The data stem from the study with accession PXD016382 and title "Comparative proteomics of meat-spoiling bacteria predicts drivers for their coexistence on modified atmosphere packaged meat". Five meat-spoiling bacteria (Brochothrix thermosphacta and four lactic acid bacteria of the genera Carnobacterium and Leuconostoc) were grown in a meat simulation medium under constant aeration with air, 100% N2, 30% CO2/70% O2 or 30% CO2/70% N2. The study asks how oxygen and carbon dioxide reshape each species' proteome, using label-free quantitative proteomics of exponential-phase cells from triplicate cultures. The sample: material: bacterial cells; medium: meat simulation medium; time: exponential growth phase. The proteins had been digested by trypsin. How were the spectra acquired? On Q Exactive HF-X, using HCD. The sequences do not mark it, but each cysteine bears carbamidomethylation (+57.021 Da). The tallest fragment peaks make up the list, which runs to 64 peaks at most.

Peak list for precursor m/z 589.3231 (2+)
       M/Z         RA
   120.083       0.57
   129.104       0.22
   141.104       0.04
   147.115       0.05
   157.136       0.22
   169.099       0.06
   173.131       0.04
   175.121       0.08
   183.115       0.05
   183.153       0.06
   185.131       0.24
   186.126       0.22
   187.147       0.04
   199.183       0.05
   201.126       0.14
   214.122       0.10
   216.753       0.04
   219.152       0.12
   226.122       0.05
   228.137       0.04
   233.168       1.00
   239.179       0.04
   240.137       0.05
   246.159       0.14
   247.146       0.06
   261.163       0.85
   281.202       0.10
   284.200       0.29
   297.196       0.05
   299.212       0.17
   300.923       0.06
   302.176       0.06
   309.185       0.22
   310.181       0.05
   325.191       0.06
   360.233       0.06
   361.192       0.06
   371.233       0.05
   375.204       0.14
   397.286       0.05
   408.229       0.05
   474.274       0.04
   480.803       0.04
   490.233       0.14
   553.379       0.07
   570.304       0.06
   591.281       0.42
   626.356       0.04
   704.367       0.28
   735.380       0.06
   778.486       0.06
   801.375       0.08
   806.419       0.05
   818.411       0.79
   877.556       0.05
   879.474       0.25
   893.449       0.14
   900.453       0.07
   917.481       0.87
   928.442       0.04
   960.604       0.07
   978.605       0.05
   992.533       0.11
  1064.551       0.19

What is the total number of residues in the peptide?
Residues: 10.

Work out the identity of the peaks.
175.121,y1+ +R
246.159,y2+ +A
375.204,y3+ +E
490.233,y4+ +D
591.281,y5+ +T
704.367,y6+ +L
818.411,y7+ +N
917.481,y8+ +V
1064.551,y9+ +F
261.163,b2+ +IF
360.233,b3+ +V
474.274,b4+ +N
900.453,y8-NH3+
233.168,a2+
186.126,int VN-CO
214.122,int VN
219.152,int FV-CO
228.137,int NL
247.146,int FV
361.192,int FVN
120.083,Imm-F

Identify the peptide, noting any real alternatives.
1) IFVNLTDEAR, 99%